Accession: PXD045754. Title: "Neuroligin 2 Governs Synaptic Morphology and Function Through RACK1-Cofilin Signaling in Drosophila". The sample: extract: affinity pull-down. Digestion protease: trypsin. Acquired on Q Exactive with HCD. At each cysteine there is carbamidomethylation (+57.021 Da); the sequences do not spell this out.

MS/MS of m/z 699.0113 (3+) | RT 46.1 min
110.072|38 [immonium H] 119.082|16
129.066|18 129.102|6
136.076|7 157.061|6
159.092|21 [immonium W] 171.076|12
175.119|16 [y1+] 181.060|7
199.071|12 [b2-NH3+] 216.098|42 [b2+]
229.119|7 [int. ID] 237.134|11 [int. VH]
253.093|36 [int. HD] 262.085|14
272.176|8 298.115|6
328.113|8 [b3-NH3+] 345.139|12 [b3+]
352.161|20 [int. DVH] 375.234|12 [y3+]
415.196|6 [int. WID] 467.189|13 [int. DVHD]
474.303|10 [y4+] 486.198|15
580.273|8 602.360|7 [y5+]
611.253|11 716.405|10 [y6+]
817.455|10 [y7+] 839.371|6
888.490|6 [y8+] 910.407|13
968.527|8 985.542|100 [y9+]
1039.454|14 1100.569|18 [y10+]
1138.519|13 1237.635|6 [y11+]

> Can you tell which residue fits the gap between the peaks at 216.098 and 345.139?
Gap of 129.041 observed, consistent with residue mass 129.043 for glutamate (E).

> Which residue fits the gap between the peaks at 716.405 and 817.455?
The distance between the peaks is 101.050, which fits the residue mass of threonine (T), 101.048.

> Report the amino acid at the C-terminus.
R = arginine.

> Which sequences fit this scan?
#1 TNEWIDVHDPATNQVVTR (0.99)

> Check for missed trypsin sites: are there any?
There are none.

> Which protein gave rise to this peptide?
Probable methylmalonate-semialdehyde/malonate-semialdehyde dehydrogenase [acylating], mitochondrial (CG17896, Q7KW39), residues 39 to 56; it is shared, with other genes numbering 1.

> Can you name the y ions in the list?
y1, y3, y4, y5, y6, y7, y8, y9, y10 and y11.